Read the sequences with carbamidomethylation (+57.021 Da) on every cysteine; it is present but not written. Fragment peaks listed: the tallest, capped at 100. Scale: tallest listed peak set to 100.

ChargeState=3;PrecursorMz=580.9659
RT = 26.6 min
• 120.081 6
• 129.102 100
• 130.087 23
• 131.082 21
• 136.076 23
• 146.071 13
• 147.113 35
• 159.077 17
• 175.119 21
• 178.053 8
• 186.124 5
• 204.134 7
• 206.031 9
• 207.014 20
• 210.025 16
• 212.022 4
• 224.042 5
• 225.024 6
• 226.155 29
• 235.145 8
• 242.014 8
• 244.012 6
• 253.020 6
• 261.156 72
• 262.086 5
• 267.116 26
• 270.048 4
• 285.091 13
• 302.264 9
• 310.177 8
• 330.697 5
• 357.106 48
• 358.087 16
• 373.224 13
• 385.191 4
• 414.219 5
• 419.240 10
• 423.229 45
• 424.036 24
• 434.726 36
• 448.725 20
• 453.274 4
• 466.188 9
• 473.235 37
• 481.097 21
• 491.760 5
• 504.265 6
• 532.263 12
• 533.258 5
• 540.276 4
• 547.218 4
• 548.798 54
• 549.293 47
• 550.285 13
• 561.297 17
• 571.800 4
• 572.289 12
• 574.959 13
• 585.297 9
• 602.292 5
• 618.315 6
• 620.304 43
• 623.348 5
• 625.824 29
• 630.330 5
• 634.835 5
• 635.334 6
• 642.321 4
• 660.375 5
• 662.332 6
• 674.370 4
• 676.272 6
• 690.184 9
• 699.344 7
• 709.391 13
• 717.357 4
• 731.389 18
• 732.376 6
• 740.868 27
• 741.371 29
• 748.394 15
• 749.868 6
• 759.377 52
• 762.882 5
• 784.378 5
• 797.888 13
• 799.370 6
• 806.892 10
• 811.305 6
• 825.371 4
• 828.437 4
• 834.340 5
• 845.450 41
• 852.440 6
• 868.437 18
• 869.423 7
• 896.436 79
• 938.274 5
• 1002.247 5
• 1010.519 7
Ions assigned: [(147.11, "y1 +K"), (204.13, "y2 +G"), (261.16, "y3 +G"), (131.08, "y3++"), (473.24, "y5 +PD"), (620.30, "y6 +F"), (748.39, "y7 +K"), (845.45, "y8 +P"), (423.23, "y8++"), (491.76, "y9++ +H"), (419.24, "b3 +VYR"), (630.33, "b5 +PN"), (759.38, "b6 +E"), (896.44, "b7 +H"), (448.73, "b7++"), (561.30, "b9++ +PK"), (634.84, "b10++ +F"), (740.87, "b12++ +PD"), (797.89, "b14++ +GG"), (129.10, "y1-H2O"), (130.09, "y1-NH3"), (186.12, "y2-H2O"), (602.29, "y6-H2O"), (414.22, "y8-H2O++"), (741.37, "b6-H2O"), (625.82, "b10-H2O++"), (235.15, "a2"), (868.44, "a7"), (574.96, "prec-H2O+++"), (226.16, "PK internal"), (373.22, "PKF internal"), (642.32, "PKFPDG internal"), (120.08, "Imm-F"), (136.08, "Imm-Y"), (635.33, "b10++ M+1")]
Suggested sequence: VYRPNEHPKFPDGGK
Estimated probability: 0.99
Mods: none
Elemental formula: C79H117N23O22
Precursor mass error: +0.9 ppm
Bond coverage: 10 of 14
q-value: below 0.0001
Protein match: NADH-cytochrome b5 reductase (Esi_0179_0058, D7FNE6)
Protein positions: 109-123
Neutral mass: 1739.876 Da
Residues whose order the peaks leave open: V1-R3, P4-N5, P11-D12

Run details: The biological material was derived from Ectocarpus siliculosus. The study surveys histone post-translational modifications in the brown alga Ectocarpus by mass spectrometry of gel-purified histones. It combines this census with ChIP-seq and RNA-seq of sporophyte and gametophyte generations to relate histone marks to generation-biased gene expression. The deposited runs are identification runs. Sample conditions: strain: Ec32; material: histones from isolated nuclei; extract: acid-extracted histones, SDS-PAGE gel band, protease digest. Peptides were produced with trypsin as the protease. Setup: Q Exactive HF-X, HCD.